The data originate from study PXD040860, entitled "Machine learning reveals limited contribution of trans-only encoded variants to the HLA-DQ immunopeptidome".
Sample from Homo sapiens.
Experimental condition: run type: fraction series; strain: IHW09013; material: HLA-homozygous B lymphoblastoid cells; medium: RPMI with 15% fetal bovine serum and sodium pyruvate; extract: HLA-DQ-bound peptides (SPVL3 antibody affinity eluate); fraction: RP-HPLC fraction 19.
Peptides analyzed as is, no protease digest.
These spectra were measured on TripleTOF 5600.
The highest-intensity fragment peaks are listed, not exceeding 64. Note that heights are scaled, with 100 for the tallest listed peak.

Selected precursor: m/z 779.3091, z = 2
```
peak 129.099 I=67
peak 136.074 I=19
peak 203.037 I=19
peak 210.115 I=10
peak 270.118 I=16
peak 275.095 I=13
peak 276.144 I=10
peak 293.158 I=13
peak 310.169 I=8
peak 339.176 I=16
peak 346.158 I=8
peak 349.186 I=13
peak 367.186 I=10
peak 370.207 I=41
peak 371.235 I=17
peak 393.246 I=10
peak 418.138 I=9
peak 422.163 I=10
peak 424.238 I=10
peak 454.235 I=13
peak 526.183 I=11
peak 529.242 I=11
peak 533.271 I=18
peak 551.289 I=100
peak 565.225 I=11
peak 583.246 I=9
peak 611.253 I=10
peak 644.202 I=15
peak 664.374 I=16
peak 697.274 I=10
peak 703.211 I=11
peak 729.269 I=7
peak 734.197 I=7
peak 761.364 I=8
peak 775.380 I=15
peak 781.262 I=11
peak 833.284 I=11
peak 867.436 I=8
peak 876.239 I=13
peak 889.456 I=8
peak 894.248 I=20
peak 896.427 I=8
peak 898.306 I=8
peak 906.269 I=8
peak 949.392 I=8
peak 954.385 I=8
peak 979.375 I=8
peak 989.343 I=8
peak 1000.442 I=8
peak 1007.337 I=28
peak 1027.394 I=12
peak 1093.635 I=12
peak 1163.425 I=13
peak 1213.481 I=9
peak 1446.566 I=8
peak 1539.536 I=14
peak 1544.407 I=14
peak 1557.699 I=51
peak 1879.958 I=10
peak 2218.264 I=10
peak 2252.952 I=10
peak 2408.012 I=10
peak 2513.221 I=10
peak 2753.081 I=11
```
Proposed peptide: DDGGSEDCVEIFTNG (about even)
Precursor neutral mass: 1556.604 Da
Fragment annotation:
m/z 533.27: y5-H2O
m/z 551.29: y5
m/z 761.36: y7-H2O
m/z 989.34: b10-H2O
m/z 1007.34: b10
m/z 1213.48: y11